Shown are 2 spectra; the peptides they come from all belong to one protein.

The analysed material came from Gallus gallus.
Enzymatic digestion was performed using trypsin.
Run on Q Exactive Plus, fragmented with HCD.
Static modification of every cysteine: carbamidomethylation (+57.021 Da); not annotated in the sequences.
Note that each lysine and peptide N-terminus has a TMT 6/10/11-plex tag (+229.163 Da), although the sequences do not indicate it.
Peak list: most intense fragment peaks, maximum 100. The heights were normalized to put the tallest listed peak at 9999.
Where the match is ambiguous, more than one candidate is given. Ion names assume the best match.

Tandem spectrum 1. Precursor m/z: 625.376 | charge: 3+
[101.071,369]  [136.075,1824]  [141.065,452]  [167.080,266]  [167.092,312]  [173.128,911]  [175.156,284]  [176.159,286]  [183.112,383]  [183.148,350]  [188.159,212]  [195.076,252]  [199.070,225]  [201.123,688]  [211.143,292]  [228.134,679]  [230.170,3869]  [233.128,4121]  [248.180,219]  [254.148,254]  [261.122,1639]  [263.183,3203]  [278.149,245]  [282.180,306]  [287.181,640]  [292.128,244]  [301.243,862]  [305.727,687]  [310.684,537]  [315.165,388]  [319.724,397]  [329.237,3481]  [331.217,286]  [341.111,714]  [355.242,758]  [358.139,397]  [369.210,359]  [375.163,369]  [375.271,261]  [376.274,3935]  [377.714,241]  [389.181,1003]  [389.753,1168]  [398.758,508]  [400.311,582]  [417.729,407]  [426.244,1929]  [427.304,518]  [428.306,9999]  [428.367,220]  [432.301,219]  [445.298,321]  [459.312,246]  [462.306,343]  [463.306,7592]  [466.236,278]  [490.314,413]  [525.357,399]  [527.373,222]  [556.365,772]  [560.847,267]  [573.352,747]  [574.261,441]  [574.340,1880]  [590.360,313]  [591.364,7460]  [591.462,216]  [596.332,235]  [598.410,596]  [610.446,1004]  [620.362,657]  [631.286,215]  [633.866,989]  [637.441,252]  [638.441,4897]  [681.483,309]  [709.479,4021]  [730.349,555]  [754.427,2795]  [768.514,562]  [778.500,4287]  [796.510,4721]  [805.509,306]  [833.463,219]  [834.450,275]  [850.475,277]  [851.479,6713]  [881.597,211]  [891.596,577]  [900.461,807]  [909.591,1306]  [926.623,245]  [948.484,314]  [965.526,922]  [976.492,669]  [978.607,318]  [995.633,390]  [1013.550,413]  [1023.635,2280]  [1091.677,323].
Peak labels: 376.274 [y1 +K] | 463.306 [y2 +S] | 591.364 [y3 +Q] | 754.427 [y4 +Y] | 377.714 [y4 2+] | 851.479 [y5 +P] | 426.244 [y5 2+] | 965.526 [y6 +N] | 329.237 [b1 +V] | 428.306 [b2 +V] | 525.357 [b3 +P] | 638.441 [b4 +I] | 709.479 [b5 +A] | 796.510 [b6 +S] | 909.591 [b7 +L] | 1023.635 [b8 +N] | 445.298 [y2-H2O] | 573.352 [y3-H2O] | 574.340 [y3-NH3] | 287.181 [y3-H2O 2+] | 833.463 [y5-H2O] | 834.450 [y5-NH3] | 417.729 [y5-NH3 2+] | 778.500 [b6-H2O] | 301.243 [a1] | 400.311 [a2] | 610.446 [a4] | 681.483 [a5] | 768.514 [a6] | 881.597 [a7] | 173.128 [int. SL-CO] | 183.112 [int. SL-H2O] | 183.148 [int. PI-CO] | 201.123 [int. SL] | 211.143 [int. PI] | 228.134 [int. LN] | 233.128 [int. PY-CO] | 261.122 [int. PY] | 282.180 [int. PIA] | 292.128 [int. YQ] | 315.165 [int. SLN] | 369.210 [int. PIAS] | 375.163 [int. NPY] | 389.181 [int. PYQ] | 101.071 [immonium Q] | 136.075 [immonium Y] | 230.170 [intact tag]
Suggested sequence: VVPIASLNPYQSK, 0.99

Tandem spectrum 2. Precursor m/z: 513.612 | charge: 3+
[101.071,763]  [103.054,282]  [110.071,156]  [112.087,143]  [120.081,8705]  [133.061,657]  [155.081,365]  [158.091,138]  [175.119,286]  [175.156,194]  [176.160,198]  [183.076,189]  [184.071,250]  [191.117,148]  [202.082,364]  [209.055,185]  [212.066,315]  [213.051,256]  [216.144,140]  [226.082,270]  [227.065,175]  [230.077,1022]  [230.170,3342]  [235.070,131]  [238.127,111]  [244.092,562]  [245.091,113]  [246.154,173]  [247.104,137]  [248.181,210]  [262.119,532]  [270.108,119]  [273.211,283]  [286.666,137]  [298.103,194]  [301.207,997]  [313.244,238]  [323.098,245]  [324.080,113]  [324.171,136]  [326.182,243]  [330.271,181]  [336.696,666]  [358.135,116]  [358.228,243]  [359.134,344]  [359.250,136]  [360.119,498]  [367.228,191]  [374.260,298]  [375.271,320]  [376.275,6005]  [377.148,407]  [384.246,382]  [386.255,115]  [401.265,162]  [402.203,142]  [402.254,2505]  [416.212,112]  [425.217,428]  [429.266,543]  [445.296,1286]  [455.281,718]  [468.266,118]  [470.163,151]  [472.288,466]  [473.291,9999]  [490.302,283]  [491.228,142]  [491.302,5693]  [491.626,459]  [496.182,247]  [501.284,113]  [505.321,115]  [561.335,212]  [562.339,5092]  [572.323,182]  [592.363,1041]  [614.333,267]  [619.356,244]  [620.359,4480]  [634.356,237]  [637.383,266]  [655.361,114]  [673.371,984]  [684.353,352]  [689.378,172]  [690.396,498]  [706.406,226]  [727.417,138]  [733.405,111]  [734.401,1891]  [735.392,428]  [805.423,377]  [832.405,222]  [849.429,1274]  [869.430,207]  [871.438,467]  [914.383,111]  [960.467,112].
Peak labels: 376.275 [y1 +K] | 491.302 [y2 +D] | 246.154 [y2 2+] | 562.339 [y3 +A] | 690.396 [y4 +Q] | 805.423 [y5 +D] | 301.207 [b1 +A] | 402.254 [b2 +T] | 473.291 [b3 +A] | 620.359 [b4 +F] | 734.401 [b5 +N] | 849.429 [b6 +D] | 359.250 [y1-NH3] | 673.371 [y4-NH3] | 336.696 [y4-H2O 2+] | 384.246 [b2-H2O] | 455.281 [b3-H2O] | 832.405 [b6-NH3] | 960.467 [b7-NH3] | 273.211 [a1] | 374.260 [a2] | 445.296 [a3] | 592.363 [a4] | 706.406 [a5] | 202.082 [int. ND-CO] | 230.077 [int. ND] | 244.092 [int. DQ] | 262.119 [int. FN] | 358.135 [int. NDQ] | 101.071 [immonium Q] | 120.081 [immonium F] | 230.170 [intact tag]
Suggested sequence: ATAFNDQADK, 0.99

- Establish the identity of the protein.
  Replication protein A 70 kDa DNA-binding subunit (RPA1, Q5ZJJ2).

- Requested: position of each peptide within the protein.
  VVPIASLNPYQSK (181-193), ATAFNDQADK (232-241).

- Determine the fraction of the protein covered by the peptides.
  4% (23 of 614 residues).